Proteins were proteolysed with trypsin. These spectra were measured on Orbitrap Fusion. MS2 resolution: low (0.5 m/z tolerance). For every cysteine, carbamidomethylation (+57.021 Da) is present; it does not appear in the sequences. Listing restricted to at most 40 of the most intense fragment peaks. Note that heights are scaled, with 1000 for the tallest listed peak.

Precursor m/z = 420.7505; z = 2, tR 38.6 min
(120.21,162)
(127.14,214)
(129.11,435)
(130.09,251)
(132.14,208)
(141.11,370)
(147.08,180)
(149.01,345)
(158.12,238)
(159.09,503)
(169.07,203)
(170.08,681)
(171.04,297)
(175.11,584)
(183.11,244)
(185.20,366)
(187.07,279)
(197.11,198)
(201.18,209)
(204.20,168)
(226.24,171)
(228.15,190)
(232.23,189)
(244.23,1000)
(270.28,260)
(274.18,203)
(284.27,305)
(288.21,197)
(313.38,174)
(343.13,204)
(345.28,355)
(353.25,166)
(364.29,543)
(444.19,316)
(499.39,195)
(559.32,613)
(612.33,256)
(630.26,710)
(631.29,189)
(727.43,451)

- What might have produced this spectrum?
    IPADVLGR (confidence 90%)
  GADPVLLR (confidence 5%)
The fragments do not clearly separate these candidates.

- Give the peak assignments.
  630.26,y6
559.32,y5
175.11,y1
364.29,y7++
727.43,y7
345.28,y3
444.19,y4
612.33,y6-H2O
183.11,a2
158.12,y1-NH3
232.23,y2
631.29,y6 M+1

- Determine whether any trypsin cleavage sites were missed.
  The peptide contains none.

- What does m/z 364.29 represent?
  m/z 364.29 is due to y7++, that is, the last 7 residues (PADVLGR), charge 2+.

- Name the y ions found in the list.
  y1, y2, y3, y4, y5, y6 and y7.